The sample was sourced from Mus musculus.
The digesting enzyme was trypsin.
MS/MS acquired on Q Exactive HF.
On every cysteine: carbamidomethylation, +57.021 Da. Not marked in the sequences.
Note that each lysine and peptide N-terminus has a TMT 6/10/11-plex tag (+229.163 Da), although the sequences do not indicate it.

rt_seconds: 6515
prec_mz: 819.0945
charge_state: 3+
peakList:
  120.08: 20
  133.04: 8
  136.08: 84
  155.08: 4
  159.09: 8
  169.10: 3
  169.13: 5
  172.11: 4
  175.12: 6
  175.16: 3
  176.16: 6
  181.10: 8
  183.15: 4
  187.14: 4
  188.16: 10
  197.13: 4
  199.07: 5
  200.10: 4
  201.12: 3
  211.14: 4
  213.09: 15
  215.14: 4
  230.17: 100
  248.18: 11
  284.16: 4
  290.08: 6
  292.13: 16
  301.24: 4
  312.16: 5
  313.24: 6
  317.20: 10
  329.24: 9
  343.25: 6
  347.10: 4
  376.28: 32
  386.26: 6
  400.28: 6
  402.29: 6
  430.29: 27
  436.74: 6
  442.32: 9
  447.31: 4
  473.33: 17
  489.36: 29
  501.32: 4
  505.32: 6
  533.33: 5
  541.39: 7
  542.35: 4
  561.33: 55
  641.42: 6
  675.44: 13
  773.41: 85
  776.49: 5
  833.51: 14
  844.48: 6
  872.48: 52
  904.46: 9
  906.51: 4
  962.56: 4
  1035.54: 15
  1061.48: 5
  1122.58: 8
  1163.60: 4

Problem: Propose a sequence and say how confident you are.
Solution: SLMPDVYQAVCEGTWKL (near certain)

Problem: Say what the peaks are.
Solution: y2 (489.36); y3 (675.44); y4 (776.49); y5 (833.51); y6 (962.56); y7 (1122.58); b1 (317.20); b2 (430.29); b3 (561.33); b5 (773.41); b6 (872.48); b7 (1035.54); b8 (1163.60); a2 (402.29); a3 (533.33); a6 (844.48); internal-QA-CO (172.11); internal-QA (200.10); internal-PD (213.09); internal-CE (290.08); internal-YQ (292.13); internal-PDV (312.16); internal-CEG (347.10); immonium C(cam) (133.04); immonium Y (136.08); immonium W (159.09); intact tag (230.17)

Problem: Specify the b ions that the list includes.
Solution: b1, b2, b3, b5, b6, b7 and b8.

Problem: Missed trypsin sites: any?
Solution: 1, on the C-terminal side of K16.

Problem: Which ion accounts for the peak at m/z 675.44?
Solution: Peak m/z 675.44 -> y3: the last 3 residues (WKL), charge 1+.

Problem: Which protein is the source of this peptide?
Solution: long-chain-fatty-acid--CoA ligase (Slc27a5, Q14C57), residues 673 to 689.